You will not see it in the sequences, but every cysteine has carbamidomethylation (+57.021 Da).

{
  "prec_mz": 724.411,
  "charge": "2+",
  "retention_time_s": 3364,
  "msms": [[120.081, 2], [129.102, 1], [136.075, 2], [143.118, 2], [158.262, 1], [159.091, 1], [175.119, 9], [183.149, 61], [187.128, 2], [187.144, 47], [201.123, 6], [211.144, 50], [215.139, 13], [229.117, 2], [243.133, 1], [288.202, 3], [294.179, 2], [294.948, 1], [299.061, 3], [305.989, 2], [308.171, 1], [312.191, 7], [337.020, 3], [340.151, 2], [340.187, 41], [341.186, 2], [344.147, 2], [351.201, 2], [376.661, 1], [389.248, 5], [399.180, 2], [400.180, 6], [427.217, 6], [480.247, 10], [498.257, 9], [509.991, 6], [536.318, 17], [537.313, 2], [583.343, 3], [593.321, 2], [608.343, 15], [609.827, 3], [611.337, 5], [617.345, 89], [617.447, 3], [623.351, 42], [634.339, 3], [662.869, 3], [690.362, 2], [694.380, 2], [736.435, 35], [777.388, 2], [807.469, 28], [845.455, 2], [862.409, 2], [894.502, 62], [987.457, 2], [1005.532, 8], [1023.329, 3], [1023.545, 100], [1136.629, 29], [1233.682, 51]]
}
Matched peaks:
175.12 y1
288.20 y2
389.25 y3
536.32 y4
623.35 y5
736.44 y6
807.47 y7
894.50 y8
1023.55 y9
1136.63 y10
1233.68 y11
617.35 y11++
215.14 b2
312.19 b3
1005.53 y9-H2O
608.34 y11-H2O++
294.18 b3-H2O
694.38 b7-H2O
187.14 a2
183.15 internal LP-CO
201.12 internal LS
211.14 internal LP
243.13 internal LE
340.19 internal PLE
427.22 internal PLES
498.26 internal PLESA
611.34 internal PLESAL
120.08 imm(F)
Plausible peptides:
1. TLPLESALSFTIR, 99%
Modifications: none
Calculated monoisotopic mass: 1446.8082 Da
Matched intensity: 90%
Cleavages seen: 11 of 12
Neutral mass: 1446.807 Da
Stretches of unproven order: T1-L2

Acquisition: The sample was taken from Homo sapiens. For these spectra the fragmentation method was HCD.